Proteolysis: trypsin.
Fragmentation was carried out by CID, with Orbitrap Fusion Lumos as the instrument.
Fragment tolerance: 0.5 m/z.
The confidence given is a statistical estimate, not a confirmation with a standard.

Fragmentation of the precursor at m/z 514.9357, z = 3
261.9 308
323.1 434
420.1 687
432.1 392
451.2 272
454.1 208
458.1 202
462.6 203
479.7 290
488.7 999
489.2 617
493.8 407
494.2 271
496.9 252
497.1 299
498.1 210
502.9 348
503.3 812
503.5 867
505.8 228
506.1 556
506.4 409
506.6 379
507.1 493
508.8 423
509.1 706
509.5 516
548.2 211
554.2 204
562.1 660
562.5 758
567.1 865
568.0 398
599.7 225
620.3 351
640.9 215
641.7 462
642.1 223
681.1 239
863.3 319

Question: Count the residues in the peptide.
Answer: A total of 11 residues.

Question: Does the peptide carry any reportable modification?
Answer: Yes, namely a TMTpro tag on the N-terminus and oxidation on M7.

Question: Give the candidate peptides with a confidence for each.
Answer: [+304.2071]-AMLDQLM[+15.9949]GTSR (secure)

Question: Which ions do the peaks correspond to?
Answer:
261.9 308 y2+
323.1 434 unknown
420.1 687 y4+
432.1 392 b5++
451.2 272 unknown
454.1 208 unknown
458.1 202 unknown
462.6 203 y8++
479.7 290 b6-H2O++
488.7 999 b6++
489.2 617 unknown
493.8 407 unknown
494.2 271 unknown
496.9 252 unknown
497.1 299 unknown
498.1 210 unknown
502.9 348 unknown
503.3 812 unknown
503.5 867 unknown
505.8 228 unknown
506.1 556 unknown
506.4 409 unknown
506.6 379 unknown
507.1 493 unknown
508.8 423 unknown
509.1 706 precursor-H2O+++
509.5 516 unknown
548.2 211 unknown
554.2 204 unknown
562.1 660 unknown
562.5 758 b7++
567.1 865 y5+
568.0 398 y5+ iso1
599.7 225 unknown
620.3 351 b3+
640.9 215 unknown
641.7 462 b9++
642.1 223 unknown
681.1 239 unknown
863.3 319 b5+

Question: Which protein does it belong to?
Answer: Putative RNA-binding protein Luc7-like 2 (LUC7L2, Q9Y383), residues 9 to 19.

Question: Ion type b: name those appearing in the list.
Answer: b3, b5, b6, b7 and b9.